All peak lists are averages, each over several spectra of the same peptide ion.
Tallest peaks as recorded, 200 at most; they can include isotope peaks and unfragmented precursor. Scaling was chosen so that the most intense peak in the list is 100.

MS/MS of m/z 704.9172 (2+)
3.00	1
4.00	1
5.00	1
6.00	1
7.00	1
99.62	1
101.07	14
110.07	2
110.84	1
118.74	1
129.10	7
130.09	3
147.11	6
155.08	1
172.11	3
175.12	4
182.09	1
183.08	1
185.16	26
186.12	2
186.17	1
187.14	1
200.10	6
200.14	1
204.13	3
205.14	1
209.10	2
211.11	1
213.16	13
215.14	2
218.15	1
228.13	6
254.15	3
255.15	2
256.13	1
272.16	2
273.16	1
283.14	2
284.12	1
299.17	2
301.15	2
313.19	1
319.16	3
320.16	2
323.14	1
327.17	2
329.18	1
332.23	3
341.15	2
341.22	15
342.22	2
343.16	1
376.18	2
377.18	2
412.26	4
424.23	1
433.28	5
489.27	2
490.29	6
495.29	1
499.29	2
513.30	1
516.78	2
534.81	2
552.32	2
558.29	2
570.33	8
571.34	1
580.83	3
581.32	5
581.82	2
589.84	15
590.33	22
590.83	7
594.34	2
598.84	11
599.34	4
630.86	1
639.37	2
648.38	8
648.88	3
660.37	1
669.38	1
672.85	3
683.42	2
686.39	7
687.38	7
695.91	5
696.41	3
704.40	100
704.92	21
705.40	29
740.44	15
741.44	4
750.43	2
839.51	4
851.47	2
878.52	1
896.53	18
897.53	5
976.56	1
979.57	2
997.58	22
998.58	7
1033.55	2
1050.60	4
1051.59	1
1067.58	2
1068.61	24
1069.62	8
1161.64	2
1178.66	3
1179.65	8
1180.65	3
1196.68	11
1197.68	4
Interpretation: IVQATGVGLHTGKK (98%)
Mods: none | Theoretical neutral mass: 1407.8198 Da | Share of listed intensity explained: 61% | Bond coverage: 10 of 13 | From protein: UDP-3-O-acyl-N-acetylglucosamine deacetylase (lpxC, P0A725) | Protein positions: 10-23
Peak labels: 101.07 is immonium Q, 110.07 is immonium H, 129.10 is y1-H2O, 130.09 is y1-NH3, 147.11 is y1, 172.11 is internal-QA-CO, 185.16 is a2, 186.12 is internal-GK, 186.17 is a2 13C, 200.10 is internal-QA, 200.14 is internal-VQ-CO, 213.16 is b2, 228.13 is internal-VQ, 283.14 is internal-QAT-H2O, 299.17 is internal-VQA, 301.15 is internal-QAT, 329.18 is internal-ATGV, 332.23 is y3, 341.22 is b3, 342.22 is b3 13C, 412.26 is b4, 424.23 is internal-HTGK, 433.28 is y4, 495.29 is b5-H2O, 499.29 is y10²⁺, 513.30 is b5, 534.81 is y11²⁺, 589.84 is y12-H2O²⁺, 590.33 is y12-NH3²⁺, 590.83 is y12-NH3²⁺ 13C, 598.84 is y12²⁺, 599.34 is y12²⁺ 13C, 639.37 is y13-H2O²⁺, 648.38 is y13²⁺, 648.88 is y13²⁺ 13C, 683.42 is y6, 695.91 is parent-H2O²⁺, 696.41 is parent-H2O²⁺ 13C, 704.92 is parent²⁺, 740.44 is y7, 741.44 is y7 13C, 878.52 is y9-H2O, 896.53 is y9, 897.53 is y9 13C, 976.56 is b10, 979.57 is y10-H2O, 997.58 is y10, 998.58 is y10 13C, 1050.60 is y11-H2O, 1051.59 is y11-NH3, 1068.61 is y11, 1069.62 is y11 13C, 1178.66 is y12-H2O, 1179.65 is y12-NH3, 1180.65 is y12-NH3 13C, 1196.68 is y12, 1197.68 is y12 13C

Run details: Source organism: Escherichia coli. Dissociation method: HCD.